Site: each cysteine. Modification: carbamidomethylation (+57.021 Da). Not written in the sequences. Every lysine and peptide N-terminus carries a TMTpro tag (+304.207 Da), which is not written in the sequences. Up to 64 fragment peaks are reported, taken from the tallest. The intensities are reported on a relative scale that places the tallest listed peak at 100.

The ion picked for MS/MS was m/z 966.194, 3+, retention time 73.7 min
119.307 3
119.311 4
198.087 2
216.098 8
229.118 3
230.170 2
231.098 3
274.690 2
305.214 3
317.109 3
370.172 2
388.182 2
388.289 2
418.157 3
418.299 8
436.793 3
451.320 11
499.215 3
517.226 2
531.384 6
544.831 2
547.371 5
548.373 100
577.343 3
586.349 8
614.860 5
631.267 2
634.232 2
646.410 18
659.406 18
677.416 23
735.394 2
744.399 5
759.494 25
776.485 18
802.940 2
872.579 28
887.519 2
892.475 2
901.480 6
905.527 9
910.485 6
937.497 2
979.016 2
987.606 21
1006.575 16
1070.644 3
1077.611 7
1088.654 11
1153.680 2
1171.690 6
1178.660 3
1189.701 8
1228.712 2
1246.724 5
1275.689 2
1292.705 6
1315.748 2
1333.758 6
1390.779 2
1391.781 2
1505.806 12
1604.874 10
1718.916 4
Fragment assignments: {"548.373": "y(2)", "872.579": "b(5)", "759.494": "b(4)", "677.416": "y(3)", "987.606": "b(6)", "646.410": "b(3)", "776.485": "y(4)", "659.406": "y(3)-18", "1006.575": "y(6)", "1505.806": "b(12)", "1088.654": "b(7)", "451.320": "y(1)", "1604.874": "b(13)", "905.527": "y(5)", "216.098": "internal NT", "1189.701": "b(8)", "418.299": "b(1)", "1077.611": "y(7)", "531.384": "b(2)", "1171.690": "b(8)-18", "1292.705": "y(9)", "1333.758": "b(10)", "1246.724": "b(9)", "1718.916": "b(14)", "1178.660": "y(8)", "231.098": "internal TE", "229.118": "internal ID", "317.109": "internal GSGD", "1070.644": "b(7)-18", "305.214": "whole tag", "887.519": "y(5)-18", "1315.748": "b(10)-18", "1228.712": "b(9)-18", "198.087": "internal NT-18", "1391.781": "y(10)", "1390.779": "b(11)", "388.182": "internal NTAT", "274.690": "y(2)^2"}
Best hit: IIDIIDTTGSGDVNTATEVEPK - 99%
Chemical formula: C113[13C]14H212N26[15N]4O45 | Monoisotopic mass: 2895.5574 Da | Intensity explained: 84% | Bonds covered: 21 of 21 | Residues whose order the peaks leave open: none

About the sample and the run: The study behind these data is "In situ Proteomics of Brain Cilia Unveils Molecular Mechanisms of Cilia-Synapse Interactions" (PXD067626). organism=Mus musculus. Sample details: extract: streptavidin-enriched biotinylated proteins. Enzyme: trypsin. Method used for fragmentation: HCD.